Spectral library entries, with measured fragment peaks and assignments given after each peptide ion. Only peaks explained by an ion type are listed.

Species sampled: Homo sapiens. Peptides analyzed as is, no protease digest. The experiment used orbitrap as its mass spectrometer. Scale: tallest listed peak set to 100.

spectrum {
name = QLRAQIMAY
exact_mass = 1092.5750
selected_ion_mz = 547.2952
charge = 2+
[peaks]
84.043 : 6% <imm. Q-NH3>
86.097 : 100% <imm. L/I>
101.071 : 6% <a1>
104.053 : 14% <imm. M>
136.076 : 42% <imm. Y>
175.090 : 2% <int(MA-CO)>
182.081 : 32% <y1>
203.084 : 2% <int(MA)>
253.118 : 10% <y2>
346.715 : 3% <b6-H2O 2+>
597.350 : 18% <b5>
710.432 : 25% <b6>
813.481 : 9% <a7>
841.470 : 15% <b7>
912.510 : 8% <b8>
}
Match confidence: 95%